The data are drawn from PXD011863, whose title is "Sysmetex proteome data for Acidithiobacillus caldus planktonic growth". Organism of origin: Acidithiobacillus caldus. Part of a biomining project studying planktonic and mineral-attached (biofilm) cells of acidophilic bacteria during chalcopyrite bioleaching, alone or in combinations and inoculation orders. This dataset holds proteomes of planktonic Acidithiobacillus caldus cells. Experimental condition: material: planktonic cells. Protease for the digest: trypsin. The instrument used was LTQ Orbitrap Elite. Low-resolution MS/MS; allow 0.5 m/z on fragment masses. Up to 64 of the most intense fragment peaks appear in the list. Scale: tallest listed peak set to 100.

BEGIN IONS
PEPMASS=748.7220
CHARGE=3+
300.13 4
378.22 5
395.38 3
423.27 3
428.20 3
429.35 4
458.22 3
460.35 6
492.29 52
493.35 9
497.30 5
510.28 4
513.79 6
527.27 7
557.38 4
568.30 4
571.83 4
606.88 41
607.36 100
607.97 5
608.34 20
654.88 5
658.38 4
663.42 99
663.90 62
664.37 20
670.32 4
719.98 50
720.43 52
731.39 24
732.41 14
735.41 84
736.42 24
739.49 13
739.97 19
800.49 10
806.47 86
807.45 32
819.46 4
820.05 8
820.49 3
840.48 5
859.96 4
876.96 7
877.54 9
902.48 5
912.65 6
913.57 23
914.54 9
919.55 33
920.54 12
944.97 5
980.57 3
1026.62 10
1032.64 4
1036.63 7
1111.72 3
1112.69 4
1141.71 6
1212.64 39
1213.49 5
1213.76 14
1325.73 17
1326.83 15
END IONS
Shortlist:
1. VADQISDAILDAILAQDPYGR 99%
Explained intensity: 70%
Neutral mass: 2243.144 Da
Peak labels:
395.38: y3+
492.29: y4+
607.36: y5+
735.41: y6+
806.47: y7+
919.55: y8+
460.35: y8++
1032.64: y9+
527.27: b5+
800.49: b8+
913.57: b9+
1026.62: b10+
513.79: b10++
1141.71: b11+
1212.64: b12+
606.88: b12++
1325.73: b13+
663.42: b13++
719.98: b14++
819.46: b16++
876.96: b17++
378.22: y3-NH3+
902.48: y8-NH3+
510.28: b5-NH3+
493.35: y4+ isotope
736.42: y6+ isotope
807.45: y7+ isotope
914.54: b9+ isotope
920.54: y8+ isotope
1213.49: b12+ isotope
1326.83: b13+ isotope